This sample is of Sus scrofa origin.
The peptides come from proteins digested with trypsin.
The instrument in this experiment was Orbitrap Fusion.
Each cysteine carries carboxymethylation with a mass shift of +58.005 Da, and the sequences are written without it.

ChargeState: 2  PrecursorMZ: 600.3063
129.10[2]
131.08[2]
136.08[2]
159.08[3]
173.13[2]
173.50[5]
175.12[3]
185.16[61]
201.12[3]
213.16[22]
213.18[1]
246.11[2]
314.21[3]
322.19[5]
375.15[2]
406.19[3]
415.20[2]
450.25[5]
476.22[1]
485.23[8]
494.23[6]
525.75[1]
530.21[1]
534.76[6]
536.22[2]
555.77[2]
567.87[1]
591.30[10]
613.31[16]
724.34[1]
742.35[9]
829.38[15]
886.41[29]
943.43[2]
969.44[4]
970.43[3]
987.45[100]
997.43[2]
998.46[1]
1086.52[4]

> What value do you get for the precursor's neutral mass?
Neutral mass: 1198.598 Da; formula: (m/z − 1.00728) × 2.

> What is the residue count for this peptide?
10 residues long.

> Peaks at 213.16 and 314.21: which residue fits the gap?
The gap comes to 101.05. The residue that fits is threonine (T), residue mass 101.05.

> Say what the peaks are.
y1 +R at 175.12 | y2 +F at 322.19 | y3 +Q at 450.25 | y4 +Y at 613.31 | y5 +E at 742.35 | y6 +S at 829.38 | y6^2+ at 415.20 | y7 +G at 886.41 | y8 +T at 987.45 | y8^2+ at 494.23 | y9 +V at 1086.52 | b2 +LV at 213.16 | b3 +T at 314.21 | y5-H2O at 724.34 | y6-H2O^2+ at 406.19 | y8-H2O at 969.44 | y8-NH3 at 970.43 | y8-H2O^2+ at 485.23 | y9-H2O^2+ at 534.76 | a2 at 185.16 | precursor-H2O^2+ at 591.30 | internal TG-CO at 131.08 | internal TG at 159.08 | internal VT-CO at 173.13 | internal VT at 201.12 | internal TGS at 246.11 | internal TGSE at 375.15 | Y immonium at 136.08

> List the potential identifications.
  LVTGSEYQFR [almost certain]

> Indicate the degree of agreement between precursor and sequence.
The m/z should be 600.3064 in theory, so the error is -0.2 ppm.

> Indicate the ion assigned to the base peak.
That peak, m/z 987.45, is y8: the last 8 residues (TGSEYQFR), charge 1+.

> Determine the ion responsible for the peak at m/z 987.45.
m/z 987.45 = y8; the last 8 residues (TGSEYQFR), charge 1+.